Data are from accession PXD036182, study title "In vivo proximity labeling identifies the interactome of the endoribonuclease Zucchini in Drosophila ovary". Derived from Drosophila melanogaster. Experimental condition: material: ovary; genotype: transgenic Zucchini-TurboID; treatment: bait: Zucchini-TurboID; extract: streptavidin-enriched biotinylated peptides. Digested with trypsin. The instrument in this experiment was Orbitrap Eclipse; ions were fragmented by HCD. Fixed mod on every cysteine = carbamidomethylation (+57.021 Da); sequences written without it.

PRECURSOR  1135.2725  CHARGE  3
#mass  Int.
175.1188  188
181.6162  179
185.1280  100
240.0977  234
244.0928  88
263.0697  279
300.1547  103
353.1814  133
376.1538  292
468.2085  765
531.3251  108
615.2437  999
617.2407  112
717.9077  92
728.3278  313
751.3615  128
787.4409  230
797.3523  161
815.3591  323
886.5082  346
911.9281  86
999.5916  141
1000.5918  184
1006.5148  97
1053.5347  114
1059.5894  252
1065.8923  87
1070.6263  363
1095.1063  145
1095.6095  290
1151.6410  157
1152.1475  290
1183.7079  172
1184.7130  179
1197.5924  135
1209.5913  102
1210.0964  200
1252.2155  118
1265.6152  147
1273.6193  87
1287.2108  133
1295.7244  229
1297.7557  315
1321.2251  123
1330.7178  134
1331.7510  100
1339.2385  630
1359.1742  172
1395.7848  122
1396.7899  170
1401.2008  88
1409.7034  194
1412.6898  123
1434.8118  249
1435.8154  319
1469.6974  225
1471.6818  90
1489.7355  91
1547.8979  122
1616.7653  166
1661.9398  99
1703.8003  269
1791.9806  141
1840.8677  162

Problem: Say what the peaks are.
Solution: 175.1188 y1 +R; 531.3251 y5; 787.4409 y7 +QQ; 886.5082 y8 +V; 999.5916 y9 +I; 1070.6263 y10 +A; 1183.7079 y11 +L; 1297.7557 y12 +N; 1434.8118 y13 +H; 717.9077 y13++; 1547.8979 y14 +L; 1661.9398 y15 +N; 1059.5894 y19++; 1095.1063 y20++ +A; 1151.6410 y21++ +I; 240.0977 b2 +[Gln->pyro-Glu]-QQ; 353.1814 b3 +L; 468.2085 b4 +D; 615.2437 b5 +M[Oxidation]; 728.3278 b6 +L; 815.3591 b7 +S; 751.3615 b7-CH4SO; 797.3523 b7-H2O; 185.1280 internal-IA; 263.0697 internal-DM[Oxidation]; 376.1538 internal-LDM[Oxidation]; 1095.6095 y20++ 13C; 1152.1475 y21++ 13C; 1184.7130 y11 13C; 1435.8154 y13 13C

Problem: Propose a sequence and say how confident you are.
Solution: [Gln->pyro-Glu]-QQLDM[Oxidation]LSSTVIASQLQNLHNLAIVQQTLAAR (very strong, 99%)

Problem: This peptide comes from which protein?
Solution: Protein cup (cup, Q9VMA3), residues 906 to 936.

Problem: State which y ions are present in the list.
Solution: y1, y5, y7, y8, y9, y10, y11, y12, y13, y14, y15, y19, y20 and y21.